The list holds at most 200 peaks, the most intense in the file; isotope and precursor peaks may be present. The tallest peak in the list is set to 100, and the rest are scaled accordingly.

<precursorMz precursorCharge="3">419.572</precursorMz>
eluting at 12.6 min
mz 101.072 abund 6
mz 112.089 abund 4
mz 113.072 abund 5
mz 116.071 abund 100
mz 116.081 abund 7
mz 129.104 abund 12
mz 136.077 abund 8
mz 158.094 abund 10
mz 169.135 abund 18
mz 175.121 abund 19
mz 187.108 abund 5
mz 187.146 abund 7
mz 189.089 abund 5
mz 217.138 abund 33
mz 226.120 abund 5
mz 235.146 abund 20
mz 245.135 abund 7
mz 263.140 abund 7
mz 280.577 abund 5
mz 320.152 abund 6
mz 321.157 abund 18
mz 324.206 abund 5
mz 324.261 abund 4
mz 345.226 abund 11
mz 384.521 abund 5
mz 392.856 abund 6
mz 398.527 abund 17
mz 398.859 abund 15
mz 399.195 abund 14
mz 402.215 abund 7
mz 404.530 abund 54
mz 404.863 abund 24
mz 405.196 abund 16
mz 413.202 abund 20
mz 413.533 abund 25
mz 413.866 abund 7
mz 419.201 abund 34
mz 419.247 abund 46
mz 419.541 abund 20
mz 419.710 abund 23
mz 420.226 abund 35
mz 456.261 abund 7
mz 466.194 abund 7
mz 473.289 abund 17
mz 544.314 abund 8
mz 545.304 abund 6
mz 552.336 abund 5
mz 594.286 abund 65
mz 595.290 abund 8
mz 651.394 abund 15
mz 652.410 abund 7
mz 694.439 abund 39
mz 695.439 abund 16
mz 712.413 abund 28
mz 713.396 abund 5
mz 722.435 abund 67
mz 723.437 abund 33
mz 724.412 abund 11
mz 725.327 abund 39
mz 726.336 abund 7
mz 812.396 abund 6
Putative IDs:
#1 TSDKLPAAQGLR	0.90
Molecular formula: C53H93N17O18
Share of listed intensity explained: 12%
Bonds covered: 6 of 11
From protein: Sensory/regulatory protein RpfC (C3Y92_04155, A0A4P6HHJ7)
Position in protein: 2-13
Peaks accounted for:
m/z 101.07: imm. Q
m/z 112.09: imm. R-17
m/z 158.09: y1-17
m/z 175.12: y1
m/z 189.09: b2
m/z 345.23: y3
m/z 456.26: y4-17
m/z 473.29: y4
m/z 544.31: y5
m/z 545.30: b5
m/z 712.41: y7
m/z 713.40: b7

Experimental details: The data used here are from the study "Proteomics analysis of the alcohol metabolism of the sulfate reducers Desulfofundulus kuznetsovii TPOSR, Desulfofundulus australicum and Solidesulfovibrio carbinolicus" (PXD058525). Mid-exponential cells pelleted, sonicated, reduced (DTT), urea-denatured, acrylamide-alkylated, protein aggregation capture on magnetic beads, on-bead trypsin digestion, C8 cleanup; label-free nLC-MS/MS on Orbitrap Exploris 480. Conditions of this sample: material: cells; genotype: wild type; treatment: electron donor: ethanol; dose: 20 mM; medium: sulfate basal medium with cobalt and vitamin B12; time: mid-exponential phase. Digest: trypsin. For these measurements the instrument was Orbitrap Exploris 480 and fragmentation was done by HCD.